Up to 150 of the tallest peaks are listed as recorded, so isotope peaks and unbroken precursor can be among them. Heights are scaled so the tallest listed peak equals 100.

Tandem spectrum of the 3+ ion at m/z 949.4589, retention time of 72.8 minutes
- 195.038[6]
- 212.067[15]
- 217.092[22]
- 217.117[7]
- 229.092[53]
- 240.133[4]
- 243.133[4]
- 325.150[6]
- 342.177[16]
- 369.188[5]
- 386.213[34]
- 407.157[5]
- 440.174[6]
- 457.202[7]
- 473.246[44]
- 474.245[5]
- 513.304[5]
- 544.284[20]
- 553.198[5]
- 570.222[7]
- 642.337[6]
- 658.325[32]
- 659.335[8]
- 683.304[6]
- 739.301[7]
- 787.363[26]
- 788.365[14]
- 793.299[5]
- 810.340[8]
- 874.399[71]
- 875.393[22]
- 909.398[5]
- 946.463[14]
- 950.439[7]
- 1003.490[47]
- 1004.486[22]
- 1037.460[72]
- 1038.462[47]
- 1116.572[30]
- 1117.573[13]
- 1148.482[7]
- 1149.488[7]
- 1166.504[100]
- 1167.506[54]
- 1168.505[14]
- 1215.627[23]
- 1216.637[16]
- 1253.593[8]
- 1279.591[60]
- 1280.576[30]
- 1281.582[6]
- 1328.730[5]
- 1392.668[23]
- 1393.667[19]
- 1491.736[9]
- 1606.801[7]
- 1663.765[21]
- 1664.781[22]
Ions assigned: 386.213 [y3 +PNR], 473.246 [y4 +S], 544.284 [y5 +A], 658.325 [y6 +N], 787.363 [y7 +E], 874.399 [y8 +S], 1037.460 [y9 +Y], 1166.504 [y10 +E], 1279.591 [y11 +I], 1392.668 [y12 +L], 1491.736 [y13 +V], 229.092 [b2 +NN], 342.177 [b3 +L], 457.202 [b4 +D], 369.188 [y3-NH3], 1148.482 [y10-H2O], 212.067 [b2-NH3], 325.150 [b3-NH3], 440.174 [b4-NH3], 739.301 [b7-NH3], 810.340 [b8-NH3], 909.398 [b9-NH3], 243.133 [internal IE], 474.245 [y4 isotope], 788.365 [y7 isotope], 1038.462 [y9 isotope], 1149.488 [y10-H2O isotope], 1167.506 [y10 isotope], 1168.505 [y10 2nd isotope], 1393.667 [y12 isotope]
Best match: NNLDNNAAVEKGDVLIEYSENASPNR
Confidence: near certain
PTMs: none | Molecular formula: C118H188N36O46 | Theoretical neutral mass: 2845.3478 Da | Intensity explained: 68% | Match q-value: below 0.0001 | Organism: Streptococcus mutans | Observed mass: 2845.355 Da

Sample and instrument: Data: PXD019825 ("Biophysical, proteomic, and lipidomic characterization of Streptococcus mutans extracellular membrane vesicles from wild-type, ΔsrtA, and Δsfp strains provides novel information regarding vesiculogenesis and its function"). Sample species: Streptococcus mutans serotype C. The sample: material: cytoplasmic membrane; medium: Terleckyj defined medium; genotype: srtA deletion. The digesting enzyme was trypsin. Measured on Q Exactive HF.